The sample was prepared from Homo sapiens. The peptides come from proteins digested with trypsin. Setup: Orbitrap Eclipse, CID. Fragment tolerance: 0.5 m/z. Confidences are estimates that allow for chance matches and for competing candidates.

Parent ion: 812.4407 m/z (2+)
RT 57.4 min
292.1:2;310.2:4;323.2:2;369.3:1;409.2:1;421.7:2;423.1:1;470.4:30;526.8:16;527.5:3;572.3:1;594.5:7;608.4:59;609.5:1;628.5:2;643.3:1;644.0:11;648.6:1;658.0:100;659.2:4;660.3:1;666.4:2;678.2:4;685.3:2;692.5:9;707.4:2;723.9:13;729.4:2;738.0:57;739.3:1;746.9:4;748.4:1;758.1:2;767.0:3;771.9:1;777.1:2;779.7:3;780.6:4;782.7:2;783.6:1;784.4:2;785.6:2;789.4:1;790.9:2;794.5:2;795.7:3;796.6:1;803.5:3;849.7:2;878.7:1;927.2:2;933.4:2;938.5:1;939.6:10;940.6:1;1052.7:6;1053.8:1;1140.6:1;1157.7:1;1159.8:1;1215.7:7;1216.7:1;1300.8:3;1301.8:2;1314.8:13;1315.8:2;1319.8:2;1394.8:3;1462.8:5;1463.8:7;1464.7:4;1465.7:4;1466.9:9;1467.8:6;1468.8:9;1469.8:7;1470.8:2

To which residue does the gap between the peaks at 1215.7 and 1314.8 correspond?
Gap: 99.1 | Match: valine (V) | Residue mass: 99.1

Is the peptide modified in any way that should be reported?
Yes, specifically a TMTpro tag on the N-terminus, a TMTpro tag on K1 and carbamidomethylation on C7.

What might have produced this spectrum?
(tmtpro)-K(tmtpro)SDIYVC(cam)M [firm]

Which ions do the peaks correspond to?
y2 = 310.2, b4²⁺ = 526.8, b5²⁺ = 608.4, b6²⁺ = 658.0, y5 = 685.3, b7²⁺ = 738.0, prec-H2O²⁺ = 803.5, b3 = 939.6, b3 isotope = 940.6, b4 = 1052.7, b4 isotope = 1053.8, b5 = 1215.7, b5 isotope = 1216.7, b6 = 1314.8, b6 isotope = 1315.8

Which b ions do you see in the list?
b3, b4, b5, b6 and b7.

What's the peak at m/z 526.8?
m/z 526.8 represents b4²⁺, namely the first 4 residues (KSDI), charge 2+.